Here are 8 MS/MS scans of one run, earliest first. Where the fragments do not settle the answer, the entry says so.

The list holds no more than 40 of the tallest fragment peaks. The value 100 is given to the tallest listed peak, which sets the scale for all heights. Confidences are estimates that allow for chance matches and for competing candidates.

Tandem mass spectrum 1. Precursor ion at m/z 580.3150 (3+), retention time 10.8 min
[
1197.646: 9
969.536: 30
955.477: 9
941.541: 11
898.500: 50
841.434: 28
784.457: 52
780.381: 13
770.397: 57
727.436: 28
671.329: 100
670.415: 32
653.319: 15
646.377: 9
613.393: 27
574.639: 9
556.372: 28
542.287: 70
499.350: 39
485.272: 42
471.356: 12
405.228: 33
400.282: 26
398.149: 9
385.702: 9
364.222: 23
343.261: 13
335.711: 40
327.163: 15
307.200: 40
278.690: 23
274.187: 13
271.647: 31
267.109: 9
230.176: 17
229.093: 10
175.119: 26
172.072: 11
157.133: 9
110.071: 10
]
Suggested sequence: (tmt)-IGVGGGGGNAVEHMVR
Match confidence: near certain
Monoisotopic mass: 1737.9147 Da
Bond coverage: 15 of 15
Species: Escherichia coli
Marked peaks:
ion	m/z
y1	175.119
y2	274.187
y3	405.228
y4	542.287
y4^2+	271.647
y5	671.329
y6	770.397
y6^2+	385.702
y7	841.434
y8	955.477
b1	343.261
b2	400.282
b3	499.350
b4	556.372
b5	613.393
b6	670.415
b7	727.436
b8	784.457
b9	898.500
b10	969.536
b12	1197.646
y5-H2O	653.319
y5-H2O^2+	327.163
a3	471.356
a10	941.541
precursor-NH3^3+	574.639
internal GN	172.072
internal GGN	229.093
internal EH	267.109
internal EHM	398.149
immonium H	110.071

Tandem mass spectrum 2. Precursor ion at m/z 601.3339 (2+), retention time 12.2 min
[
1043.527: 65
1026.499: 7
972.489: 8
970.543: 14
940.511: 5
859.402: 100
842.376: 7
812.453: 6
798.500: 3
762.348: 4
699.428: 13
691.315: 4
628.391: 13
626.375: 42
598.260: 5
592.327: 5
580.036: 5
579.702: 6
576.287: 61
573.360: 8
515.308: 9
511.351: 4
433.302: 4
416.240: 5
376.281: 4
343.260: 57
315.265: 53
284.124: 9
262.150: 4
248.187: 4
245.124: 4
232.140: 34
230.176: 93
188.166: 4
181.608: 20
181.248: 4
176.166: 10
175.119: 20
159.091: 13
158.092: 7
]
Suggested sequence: (tmt)-IPADWQSR
Match confidence: near certain
Monoisotopic mass: 1200.6454 Da
Bond coverage: 7 of 7
Species: Escherichia coli
Marked peaks:
ion	m/z
y1	175.119
y2	262.150
y4	576.287
y5	691.315
y6	762.348
y7	859.402
b1	343.260
b3	511.351
b4	626.375
b5	812.453
b6	940.511
y1-NH3	158.092
y2-NH3	245.124
y7-NH3	842.376
a1	315.265
precursor-H2O^2+	592.327
internal PAD	284.124
internal PADWQ	598.260
immonium W	159.091

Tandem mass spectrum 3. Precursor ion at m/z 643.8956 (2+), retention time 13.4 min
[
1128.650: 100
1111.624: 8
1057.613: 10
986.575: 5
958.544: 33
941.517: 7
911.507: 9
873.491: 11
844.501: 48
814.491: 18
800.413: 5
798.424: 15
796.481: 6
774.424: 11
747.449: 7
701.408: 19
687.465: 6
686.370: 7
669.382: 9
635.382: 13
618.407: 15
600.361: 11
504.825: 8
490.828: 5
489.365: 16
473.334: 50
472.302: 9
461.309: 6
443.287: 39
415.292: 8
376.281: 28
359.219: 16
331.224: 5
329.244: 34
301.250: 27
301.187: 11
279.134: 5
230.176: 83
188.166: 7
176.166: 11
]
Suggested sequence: (tmt)-VNPEELK(tmt)
Match confidence: near certain
Monoisotopic mass: 1285.7647 Da
Bond coverage: 6 of 6
Species: Escherichia coli
Marked peaks:
ion	m/z
y1	376.281
y2	489.365
y3	618.407
y4	747.449
y5	844.501
y6	958.544
b1	329.244
b2	443.287
b4	669.382
b5	798.424
b6	911.507
y6-NH3	941.517
a1	301.250
a2	415.292
precursor-NH3^2+	635.382

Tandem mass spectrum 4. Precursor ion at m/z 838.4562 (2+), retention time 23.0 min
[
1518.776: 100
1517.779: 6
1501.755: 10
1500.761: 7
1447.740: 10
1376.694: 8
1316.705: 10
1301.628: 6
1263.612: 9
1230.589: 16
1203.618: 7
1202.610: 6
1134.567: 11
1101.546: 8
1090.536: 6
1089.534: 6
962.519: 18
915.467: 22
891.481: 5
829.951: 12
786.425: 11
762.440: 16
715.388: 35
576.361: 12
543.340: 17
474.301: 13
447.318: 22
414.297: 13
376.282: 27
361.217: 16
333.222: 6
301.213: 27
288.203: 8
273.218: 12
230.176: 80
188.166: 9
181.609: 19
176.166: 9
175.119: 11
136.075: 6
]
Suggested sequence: (tmt)-MLINATQ(deam)QEELR
Match confidence: long shot
Lower-ranked matches: (tmt)-MLINATQQ(deam)EELR, long shot; (tmt)-MLIN(deam)ATQQEELR, long shot
Same sequence; the site is what is uncertain.
Marked peaks (first sequence):
ion	m/z
y1	175.119
y2	288.203
y9	1089.534
y10	1202.610
b1	361.217
b2	474.301
b11	1501.755
a1	333.222
precursor-NH3^2+	829.951
y9 M+1	1090.536
y10 M+1	1203.618

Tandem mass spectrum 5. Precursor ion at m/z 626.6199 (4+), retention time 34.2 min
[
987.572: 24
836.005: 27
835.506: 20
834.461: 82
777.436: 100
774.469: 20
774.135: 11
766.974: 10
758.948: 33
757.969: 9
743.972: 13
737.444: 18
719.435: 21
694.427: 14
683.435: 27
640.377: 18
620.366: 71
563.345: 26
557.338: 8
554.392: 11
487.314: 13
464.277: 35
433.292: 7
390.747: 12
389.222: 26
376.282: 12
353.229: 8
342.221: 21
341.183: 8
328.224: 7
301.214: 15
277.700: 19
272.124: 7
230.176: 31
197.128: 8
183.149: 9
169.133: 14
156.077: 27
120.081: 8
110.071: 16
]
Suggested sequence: (tmt)-AYVGVDPVK(tmt)EPIPVRPTAH
Match confidence: near certain
Monoisotopic mass: 2502.4364 Da
Bond coverage: 11 of 18
Species: Escherichia coli
Marked peaks:
ion	m/z
y1	156.077
y7	777.436
y7^2+	389.222
y9	987.572
y11^2+	737.444
y13^2+	835.506
y13^3+	557.338
b1	301.214
b2	464.277
b3	563.345
b4	620.366
b5	719.435
b6	834.461
b9^2+	694.427
b10^2+	758.948
internal PV-CO	169.133
internal PV	197.128
internal GVD	272.124
internal PVR	353.229
internal K(tmt)E	487.314
internal PVK(tmt)	554.392
internal PVK(tmt)E	683.435
immonium H	110.071
y13^2+ M+1	836.005

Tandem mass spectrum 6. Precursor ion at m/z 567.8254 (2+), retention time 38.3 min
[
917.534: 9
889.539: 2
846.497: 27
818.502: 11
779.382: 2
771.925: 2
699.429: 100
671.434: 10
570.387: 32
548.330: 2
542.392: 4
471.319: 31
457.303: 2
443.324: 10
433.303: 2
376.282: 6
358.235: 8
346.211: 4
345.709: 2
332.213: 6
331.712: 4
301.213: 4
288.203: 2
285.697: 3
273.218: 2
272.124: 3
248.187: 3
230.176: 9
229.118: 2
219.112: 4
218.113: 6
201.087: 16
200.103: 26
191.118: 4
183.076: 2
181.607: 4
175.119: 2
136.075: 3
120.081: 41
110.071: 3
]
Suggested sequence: (tmt)-AGIVEFAQA
Match confidence: near certain
Monoisotopic mass: 1133.6284 Da
Bond coverage: 7 of 8
Species: Escherichia coli
Marked peaks:
ion	m/z
y2	218.113
b1	301.213
b2	358.235
b3	471.319
b4	570.387
b5	699.429
b6	846.497
b7	917.534
y2-H2O	200.103
y2-NH3	201.087
y3-NH3	272.124
a1	273.218
a3	443.324
a4	542.392
a5	671.434
a6	818.502
a7	889.539
internal FA-CO	191.118
internal FA	219.112
internal VE	229.118
immonium F	120.081

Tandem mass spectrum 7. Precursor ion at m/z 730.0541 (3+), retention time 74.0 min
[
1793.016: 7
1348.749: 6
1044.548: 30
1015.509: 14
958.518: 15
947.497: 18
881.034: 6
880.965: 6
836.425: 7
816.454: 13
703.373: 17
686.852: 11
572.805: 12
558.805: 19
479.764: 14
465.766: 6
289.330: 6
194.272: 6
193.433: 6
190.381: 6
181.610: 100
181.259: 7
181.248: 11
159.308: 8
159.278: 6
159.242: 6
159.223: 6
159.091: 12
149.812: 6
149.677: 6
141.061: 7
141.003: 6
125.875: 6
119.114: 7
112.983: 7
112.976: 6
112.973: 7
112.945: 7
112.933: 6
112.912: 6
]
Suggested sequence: (tmt)-DRETLNWPMIGEQLTR
Match confidence: very likely
Monoisotopic mass: 2187.1309 Da
Bond coverage: 6 of 15
Species: Escherichia coli
Marked peaks:
ion	m/z
y6	703.373
y7	816.454
y8	947.497
y9	1044.548
b6	958.518
b6^2+	479.764
b7^2+	572.805
b9^2+	686.852
b12^2+	836.425
immonium W	159.091

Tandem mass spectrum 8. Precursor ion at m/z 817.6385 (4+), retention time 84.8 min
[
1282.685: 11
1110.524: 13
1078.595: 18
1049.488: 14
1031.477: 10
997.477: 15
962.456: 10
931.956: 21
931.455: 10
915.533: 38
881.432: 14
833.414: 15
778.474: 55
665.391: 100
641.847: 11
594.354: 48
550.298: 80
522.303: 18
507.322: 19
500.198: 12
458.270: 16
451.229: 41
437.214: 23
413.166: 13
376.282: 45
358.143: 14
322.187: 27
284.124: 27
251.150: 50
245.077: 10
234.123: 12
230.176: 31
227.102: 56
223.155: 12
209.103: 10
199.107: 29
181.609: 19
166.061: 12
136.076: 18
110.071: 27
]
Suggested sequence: IHAEVPADESPEMTEGYEGFYHLASMK(tmt)
Match confidence: near certain
Monoisotopic mass: 3266.5103 Da
Bond coverage: 16 of 26
Species: Escherichia coli
Marked peaks:
ion	m/z
y1	376.282
y2	507.322
y3	594.354
y4	665.391
y5	778.474
y6	915.533
y6^2+	458.270
y7	1078.595
y9	1282.685
y9^2+	641.847
y14^2+	931.455
b2	251.150
b3	322.187
b4	451.229
b5	550.298
b8	833.414
b9	962.456
b10	1049.488
b10-H2O	1031.477
a2	223.155
a5	522.303
internal PE-CO	199.107
internal HA	209.103
internal PE	227.102
internal DE	245.077
internal PAD	284.124
internal PEM	358.143
internal PADE	413.166
internal HAEV	437.214
internal PADES	500.198
immonium H	110.071
immonium Y	136.076
y14^2+ M+1	931.956

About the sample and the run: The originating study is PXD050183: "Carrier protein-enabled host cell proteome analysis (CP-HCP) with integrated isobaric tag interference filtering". Organism: Escherichia coli. DH5-alpha E. coli grown in LB, lysed, trypsin-digested, TMT-labelled and multiplexed with varying carrier proteome and BSA; analysed on Orbitrap Fusion by data-dependent MS2 or SPS-MS3 with real-time search. Sample conditions: strain: DH5-alpha; material: cell lysate digest; medium: LB broth. For digestion, trypsin was used. Note that the data were acquired on Orbitrap Fusion with HCD fragmentation.